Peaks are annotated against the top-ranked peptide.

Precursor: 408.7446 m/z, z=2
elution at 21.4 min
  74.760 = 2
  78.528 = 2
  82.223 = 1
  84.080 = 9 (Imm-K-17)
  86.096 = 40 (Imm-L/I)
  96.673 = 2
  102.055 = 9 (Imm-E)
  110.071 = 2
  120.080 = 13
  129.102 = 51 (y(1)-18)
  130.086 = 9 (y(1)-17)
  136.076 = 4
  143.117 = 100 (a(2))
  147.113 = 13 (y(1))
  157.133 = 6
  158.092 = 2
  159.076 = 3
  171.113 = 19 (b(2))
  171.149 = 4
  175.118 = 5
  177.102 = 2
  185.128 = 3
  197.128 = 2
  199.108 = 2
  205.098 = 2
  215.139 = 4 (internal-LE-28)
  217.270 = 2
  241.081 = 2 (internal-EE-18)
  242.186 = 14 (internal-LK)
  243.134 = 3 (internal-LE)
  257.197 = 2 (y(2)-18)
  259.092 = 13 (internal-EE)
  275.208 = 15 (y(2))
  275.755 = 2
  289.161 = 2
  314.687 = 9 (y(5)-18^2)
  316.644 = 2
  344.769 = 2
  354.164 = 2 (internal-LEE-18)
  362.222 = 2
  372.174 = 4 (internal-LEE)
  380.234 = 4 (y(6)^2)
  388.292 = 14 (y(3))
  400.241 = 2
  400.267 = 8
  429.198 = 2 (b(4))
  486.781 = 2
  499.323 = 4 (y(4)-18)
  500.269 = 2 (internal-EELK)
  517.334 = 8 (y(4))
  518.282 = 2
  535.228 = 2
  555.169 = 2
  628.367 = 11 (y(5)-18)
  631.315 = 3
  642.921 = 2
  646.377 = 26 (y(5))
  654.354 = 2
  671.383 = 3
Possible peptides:
1. GLEELKK [uncertain]
2. GLEEIKK [uncertain]

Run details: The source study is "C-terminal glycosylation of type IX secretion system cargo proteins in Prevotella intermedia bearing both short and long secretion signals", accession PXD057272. Biological source: Prevotella intermedia ATCC 25611 = DSM 20706. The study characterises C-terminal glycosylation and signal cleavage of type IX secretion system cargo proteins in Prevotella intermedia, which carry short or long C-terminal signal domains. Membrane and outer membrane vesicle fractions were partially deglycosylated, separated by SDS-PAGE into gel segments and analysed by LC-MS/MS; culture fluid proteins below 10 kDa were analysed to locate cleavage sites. Sample conditions: strain: ATCC 25611; medium: brain-heart infusion and tryptic soy broth with hemin, vitamin K and cysteine; time: 24 h growth. The proteins underwent trypsin digestion. Instrument used: Orbitrap Fusion Lumos.